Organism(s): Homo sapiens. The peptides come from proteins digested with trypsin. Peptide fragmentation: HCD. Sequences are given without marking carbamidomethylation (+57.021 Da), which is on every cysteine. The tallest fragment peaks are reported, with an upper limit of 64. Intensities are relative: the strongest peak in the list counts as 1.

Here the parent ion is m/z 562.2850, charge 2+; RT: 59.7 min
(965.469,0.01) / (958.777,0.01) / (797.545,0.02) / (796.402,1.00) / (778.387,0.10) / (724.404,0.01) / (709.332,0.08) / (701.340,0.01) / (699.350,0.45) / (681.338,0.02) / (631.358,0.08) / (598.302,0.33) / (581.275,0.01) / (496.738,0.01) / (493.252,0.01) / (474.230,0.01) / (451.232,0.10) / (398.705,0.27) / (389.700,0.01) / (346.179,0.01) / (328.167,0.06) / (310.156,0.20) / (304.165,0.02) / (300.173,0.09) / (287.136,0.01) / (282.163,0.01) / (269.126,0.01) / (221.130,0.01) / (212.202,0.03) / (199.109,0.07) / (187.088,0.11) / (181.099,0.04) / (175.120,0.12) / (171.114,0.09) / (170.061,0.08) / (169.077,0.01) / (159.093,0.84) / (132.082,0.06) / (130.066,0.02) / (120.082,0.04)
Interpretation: (ac)-VWPTFFER (confidence 99%)
Chemical formula: C56H74N12O13
Theoretical neutral mass: 1122.5498 Da
Precursor mass error: +5.0 ppm
Matched intensity: 86%
Bond coverage: 6 of 7
Taxon: Homo sapiens
Residues the ladder does not order: V1-W2
Peaks accounted for: F immonium 120.082 | W immonium 159.093 | PT-CO internal 171.114 | y1 175.120 | PT-H2O internal 181.099 | PT internal 199.109 | y2-NH3 287.136 | a2 300.173 | y2 304.165 | b2-H2O 310.156 | b2 328.167 | PTF internal 346.179 | y6-H2O²⁺ 389.700 | y6²⁺ 398.705 | y3 451.232 | y4-NH3 581.275 | y4 598.302 | y5-H2O 681.338 | y5 699.350 | y6-H2O 778.387 | y6 796.402